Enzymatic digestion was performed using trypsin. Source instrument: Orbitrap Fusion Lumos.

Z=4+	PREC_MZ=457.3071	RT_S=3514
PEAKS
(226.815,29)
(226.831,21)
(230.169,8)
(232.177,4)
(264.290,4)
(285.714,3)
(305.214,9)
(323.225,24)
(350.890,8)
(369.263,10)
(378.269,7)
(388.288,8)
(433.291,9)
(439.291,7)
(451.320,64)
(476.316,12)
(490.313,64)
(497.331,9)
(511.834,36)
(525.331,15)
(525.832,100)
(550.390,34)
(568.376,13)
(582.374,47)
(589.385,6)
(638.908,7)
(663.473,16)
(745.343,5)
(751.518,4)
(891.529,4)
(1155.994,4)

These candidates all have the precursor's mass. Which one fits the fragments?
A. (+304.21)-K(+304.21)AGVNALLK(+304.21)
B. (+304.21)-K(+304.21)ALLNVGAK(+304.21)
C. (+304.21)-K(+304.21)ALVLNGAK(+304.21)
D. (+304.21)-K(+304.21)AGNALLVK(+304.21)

D, peptide (+304.21)-K(+304.21)AGNALLVK(+304.21). Matching b and y ions: 3 for A, 2 for B, 2 for C and 8 for D.

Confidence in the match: 99%
Peak assignments: 305.214 cleaved tag | 369.263 b(1)++ | 433.291 b(3)++ | 451.320 y(1) | 490.313 b(4)++ | 525.832 b(5)++ | 550.390 y(2) | 582.374 b(6)++ | 663.473 y(3)